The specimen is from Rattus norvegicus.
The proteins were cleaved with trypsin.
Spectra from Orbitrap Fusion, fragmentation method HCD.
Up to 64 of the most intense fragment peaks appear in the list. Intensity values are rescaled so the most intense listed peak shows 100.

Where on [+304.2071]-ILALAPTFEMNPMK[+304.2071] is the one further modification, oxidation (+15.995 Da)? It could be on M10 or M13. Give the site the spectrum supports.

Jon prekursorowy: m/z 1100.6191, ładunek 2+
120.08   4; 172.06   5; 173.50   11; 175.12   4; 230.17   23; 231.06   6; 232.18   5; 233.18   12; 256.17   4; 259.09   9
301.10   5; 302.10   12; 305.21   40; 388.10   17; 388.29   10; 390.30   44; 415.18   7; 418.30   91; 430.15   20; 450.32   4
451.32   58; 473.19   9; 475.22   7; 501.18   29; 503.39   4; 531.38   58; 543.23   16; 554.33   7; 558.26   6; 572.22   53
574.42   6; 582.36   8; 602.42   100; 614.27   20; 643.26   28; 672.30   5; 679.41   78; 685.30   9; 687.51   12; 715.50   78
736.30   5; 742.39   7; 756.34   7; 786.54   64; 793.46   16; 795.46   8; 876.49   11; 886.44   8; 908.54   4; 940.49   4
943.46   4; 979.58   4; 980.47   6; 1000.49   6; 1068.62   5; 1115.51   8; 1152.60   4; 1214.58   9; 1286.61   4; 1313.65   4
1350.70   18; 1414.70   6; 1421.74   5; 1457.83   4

Take y2+ at 582.36, y3+ at 679.41 and y4+ at 793.46: this evidence fits M10 and not M13. [+304.2071]-ILALAPTFEM[+15.9949]NPMK[+304.2071], with M10 as the site.

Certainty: very strong
Explained peaks:
602.42,b3+
418.30,b1+
679.41,y3+
715.50,b4+
786.54,b5+
451.32,y1+
531.38,b2+
390.30,a1+
305.21,intact tag
1350.70,y9-CH4SO+
793.46,y4+
687.51,a4+
876.49,y5-CH4SO+
582.36,y2+
475.22,internal PTFE
1414.70,y9+
574.42,a3+
736.30,internal PTFEM[+15.9949]N
1068.62,precursor-CH4SO++
1421.74,y10-CH4SO+
1457.83,b11-CH4SO+
120.08,immonium F
256.17,internal ALA
940.49,y5+
503.39,a2+
1152.60,y7-CH4SO+